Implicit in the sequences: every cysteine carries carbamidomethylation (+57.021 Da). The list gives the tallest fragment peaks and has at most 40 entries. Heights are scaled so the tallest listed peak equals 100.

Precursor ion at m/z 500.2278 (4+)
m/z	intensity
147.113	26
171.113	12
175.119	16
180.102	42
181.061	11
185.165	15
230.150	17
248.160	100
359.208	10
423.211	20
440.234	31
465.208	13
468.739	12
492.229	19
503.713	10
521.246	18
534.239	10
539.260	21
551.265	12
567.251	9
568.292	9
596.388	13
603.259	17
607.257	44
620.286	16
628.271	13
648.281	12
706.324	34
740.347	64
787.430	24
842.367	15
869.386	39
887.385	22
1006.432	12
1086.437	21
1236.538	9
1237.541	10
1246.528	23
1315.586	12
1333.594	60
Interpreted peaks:
ion	m/z
y1	147.113
y2	248.160
y4	492.229
y5	607.257
y6	706.324
y7	869.386
y10	1236.538
y11	1333.594
b3	423.211
b4	551.265
y2-H2O	230.150
y11-H2O	1315.586
b3-CH4SO	359.208
b4-NH3	534.239
b5-NH3	648.281
internal-PTEH	465.208
internal-PTEHY	628.271
y10+i	1237.541
Match: KFM[+15.9949]QNPTEHYVDEDTK
Confidence: very high
Runners-up: n/a
Mods: oxidation on M3
Monoisotopic mass: 1996.8837 Da
Mass error: -0.8 ppm
Share of listed intensity explained: 51%
Taxon: Sordaria macrospora
Residues the ladder does not order: K1-M3, T7-H9, E13-D14

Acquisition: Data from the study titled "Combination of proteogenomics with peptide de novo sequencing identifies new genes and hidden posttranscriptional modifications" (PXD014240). Sample source (organism): Sordaria macrospora. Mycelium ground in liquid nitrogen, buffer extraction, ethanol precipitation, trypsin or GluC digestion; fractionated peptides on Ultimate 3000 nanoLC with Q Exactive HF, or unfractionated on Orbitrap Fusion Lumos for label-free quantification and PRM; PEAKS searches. The enzyme used for digestion was trypsin.